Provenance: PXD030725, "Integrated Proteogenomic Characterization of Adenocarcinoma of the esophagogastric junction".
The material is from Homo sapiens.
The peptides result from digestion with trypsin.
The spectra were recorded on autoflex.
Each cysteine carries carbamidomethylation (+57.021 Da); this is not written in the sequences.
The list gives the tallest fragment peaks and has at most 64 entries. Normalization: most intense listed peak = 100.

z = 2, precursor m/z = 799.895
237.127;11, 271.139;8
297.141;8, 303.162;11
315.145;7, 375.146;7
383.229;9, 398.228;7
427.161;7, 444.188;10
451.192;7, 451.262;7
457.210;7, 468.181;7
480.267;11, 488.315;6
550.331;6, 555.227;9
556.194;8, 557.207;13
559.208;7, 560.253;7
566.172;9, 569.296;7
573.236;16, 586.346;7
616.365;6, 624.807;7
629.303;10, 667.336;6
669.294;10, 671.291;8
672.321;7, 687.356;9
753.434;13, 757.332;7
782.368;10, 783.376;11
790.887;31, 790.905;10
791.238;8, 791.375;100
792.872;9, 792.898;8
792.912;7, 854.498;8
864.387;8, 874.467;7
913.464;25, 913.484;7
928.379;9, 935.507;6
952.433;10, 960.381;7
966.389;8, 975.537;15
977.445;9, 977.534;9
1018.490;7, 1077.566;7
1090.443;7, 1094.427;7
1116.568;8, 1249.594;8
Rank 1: QWEELCHQLSLR
Confidence: 0.99
Monoisotopic mass: 1597.7671 Da
Share of listed intensity explained: 39%
Bond coverage: 6 of 11
Protein: Nesprin-1 (SYNE1, Q8NF91)
Organism: Homo sapiens
Order not fixed by the main ion series: Q1-W2, H7-Q8, L9-R12
Peaks accounted for: b2 = 315.145; b3-NH3 = 427.161; b3 = 444.188; y4 = 488.315; b4-H2O = 555.227; b4-NH3 = 556.194; y9-H2O++ = 569.296; b4 = 573.236; b5-NH3 = 669.294; y6 = 753.434; precursor-H2O++ = 790.887; precursor-NH3++ = 791.375; y7 = 913.464; b7-NH3 = 966.389; b8-NH3 = 1094.427